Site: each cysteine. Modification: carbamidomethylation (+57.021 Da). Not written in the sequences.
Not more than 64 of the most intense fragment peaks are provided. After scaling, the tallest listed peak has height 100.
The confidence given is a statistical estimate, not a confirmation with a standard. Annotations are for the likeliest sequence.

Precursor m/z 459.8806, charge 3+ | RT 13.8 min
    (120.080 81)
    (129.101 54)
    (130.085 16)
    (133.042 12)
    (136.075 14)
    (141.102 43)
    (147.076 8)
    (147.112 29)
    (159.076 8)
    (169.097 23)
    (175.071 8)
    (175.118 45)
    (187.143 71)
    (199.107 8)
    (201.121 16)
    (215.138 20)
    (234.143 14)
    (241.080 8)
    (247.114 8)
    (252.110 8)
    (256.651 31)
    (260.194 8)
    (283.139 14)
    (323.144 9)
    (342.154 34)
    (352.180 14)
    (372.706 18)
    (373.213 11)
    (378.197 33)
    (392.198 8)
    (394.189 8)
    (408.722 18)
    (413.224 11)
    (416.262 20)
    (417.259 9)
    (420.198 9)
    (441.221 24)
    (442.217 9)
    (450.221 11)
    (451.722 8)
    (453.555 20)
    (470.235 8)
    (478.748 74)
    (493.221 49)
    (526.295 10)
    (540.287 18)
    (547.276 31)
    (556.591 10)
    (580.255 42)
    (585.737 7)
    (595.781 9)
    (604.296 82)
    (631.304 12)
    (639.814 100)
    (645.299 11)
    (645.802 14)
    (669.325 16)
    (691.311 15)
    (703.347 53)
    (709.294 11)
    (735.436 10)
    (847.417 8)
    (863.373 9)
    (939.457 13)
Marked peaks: y(1) +K (147.112) | y(2) +S (234.143) | y(4) +GS (378.197) | y(5) +N(+0.98) (493.221) | y(5)++ (247.114) | y(6) +S (580.255) | y(7) +E (709.294) | b(3) +FGH (342.154) | b(4) +V (441.221) | b(5) +V (540.287) | b(6) +E (669.325) | y(1)-H2O (129.101) | y(1)-NH3 (130.085) | a(4) (413.224) | imm. F (120.080)
Possible sequences:
1) FGHVVEESN(+0.98)GSSK [99%]
Chemical formula: C58H88N16O23; Calculated mass: 1376.6208 Da; Precursor mass error: -0.6 ppm; Explained intensity: 31%; Bonds covered: 9 of 12; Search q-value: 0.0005; From protein: Phosphatidylinositol 3,4,5-trisphosphate 3-phosphatase and dual-specificity protein phosphatase daf-18 (daf-18, G5EE01); Protein's organism: Caenorhabditis elegans

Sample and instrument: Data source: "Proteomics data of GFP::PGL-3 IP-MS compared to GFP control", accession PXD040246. The specimen is from Caenorhabditis elegans. Proteolysis was carried out with trypsin. Data were collected with HCD fragmentation on Orbitrap Exploris 480.